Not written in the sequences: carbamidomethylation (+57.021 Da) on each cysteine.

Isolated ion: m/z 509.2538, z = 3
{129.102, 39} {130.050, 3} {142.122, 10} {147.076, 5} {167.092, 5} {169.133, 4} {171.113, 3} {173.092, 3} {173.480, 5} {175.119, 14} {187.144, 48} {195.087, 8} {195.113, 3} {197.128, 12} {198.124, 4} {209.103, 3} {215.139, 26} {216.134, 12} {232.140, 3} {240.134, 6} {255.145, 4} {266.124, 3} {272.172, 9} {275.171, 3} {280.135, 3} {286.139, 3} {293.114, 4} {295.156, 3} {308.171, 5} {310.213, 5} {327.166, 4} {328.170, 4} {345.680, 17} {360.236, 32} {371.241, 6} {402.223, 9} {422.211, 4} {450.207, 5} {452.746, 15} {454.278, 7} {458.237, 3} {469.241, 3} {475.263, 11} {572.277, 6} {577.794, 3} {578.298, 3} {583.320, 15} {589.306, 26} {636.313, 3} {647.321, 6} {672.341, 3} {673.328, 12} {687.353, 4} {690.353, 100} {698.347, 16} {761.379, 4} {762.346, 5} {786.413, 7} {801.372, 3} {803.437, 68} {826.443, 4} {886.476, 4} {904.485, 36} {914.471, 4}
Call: LGHAEQKDEM(+15.99)VPR
Confidence: 90%
Modified residues: oxidation on M10; Elemental formula: C63H104N20O22S; Calculated monoisotopic mass: 1524.7355 Da; Matched intensity: 14%; Bond coverage: 8 of 12; Source protein: Protein RCC2 (RCC2, Q9P258); Position in protein: 362-374; Taxon: Homo sapiens; Order taken from the database: L1-G2, A4-Q6, E9-M10
Fragment assignments:
175.119  y1
272.172  y2
371.241  y3
647.321  y5
762.346  y6
171.113  b2
308.171  b3
636.313  b6
255.145  y2-NH3
454.278  y4-CH4SO
583.320  y5-CH4SO
698.347  y6-CH4SO
826.443  y7-CH4SO

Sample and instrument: This one is from Homo sapiens. GFP-Trap capture from RIPA lysates; TCEP/CAA reduction-alkylation, trypsin digestion; nanoLC on Acclaim PepMap C18 (50 cm), 98 min gradient; Orbitrap Fusion Tribrid, DDA; Byonic search for phosphosites. Sample details: strain: HEK293 (PKR suppressed); material: cells; time: 48 h after transfection; extract: GFP-Trap pull-down, tryptic digest. Digest: trypsin. Acquisition was done on Orbitrap Fusion.